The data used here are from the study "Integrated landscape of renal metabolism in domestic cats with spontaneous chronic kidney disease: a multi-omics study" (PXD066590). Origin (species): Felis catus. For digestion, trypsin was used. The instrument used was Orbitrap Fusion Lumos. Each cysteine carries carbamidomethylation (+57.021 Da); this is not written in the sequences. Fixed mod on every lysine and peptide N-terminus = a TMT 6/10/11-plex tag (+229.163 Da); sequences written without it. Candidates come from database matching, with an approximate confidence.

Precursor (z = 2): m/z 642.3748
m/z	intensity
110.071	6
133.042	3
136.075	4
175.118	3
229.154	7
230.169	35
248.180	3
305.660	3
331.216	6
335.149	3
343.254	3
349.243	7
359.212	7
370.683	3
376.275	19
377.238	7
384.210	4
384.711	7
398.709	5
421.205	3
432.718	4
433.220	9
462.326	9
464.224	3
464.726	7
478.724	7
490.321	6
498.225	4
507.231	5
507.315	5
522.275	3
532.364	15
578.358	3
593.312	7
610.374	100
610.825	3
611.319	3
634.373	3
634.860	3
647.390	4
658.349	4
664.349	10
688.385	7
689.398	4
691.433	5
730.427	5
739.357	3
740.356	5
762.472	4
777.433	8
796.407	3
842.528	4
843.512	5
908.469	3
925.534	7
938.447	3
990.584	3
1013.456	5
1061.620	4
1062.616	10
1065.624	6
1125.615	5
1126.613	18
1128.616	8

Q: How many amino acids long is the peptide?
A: A total of 7 residues.

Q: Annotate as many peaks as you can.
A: 136.08 Imm-Y; 230.17 intact tag; 331.22 a1; 359.21 b1; 376.28 y1; 507.32 y2; 522.28 b2; 593.31 b3; 664.35 b4; 691.43 y4; 762.47 y5; 777.43 b5; 908.47 b6; 925.53 y6

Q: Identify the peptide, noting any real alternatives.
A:
- EYAAIMK [99%]

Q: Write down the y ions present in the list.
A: y1, y2, y4, y5 and y6.

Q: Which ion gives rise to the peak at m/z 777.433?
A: What appears at m/z 777.433 is b5, namely the first 5 residues (EYAAI), charge 1+.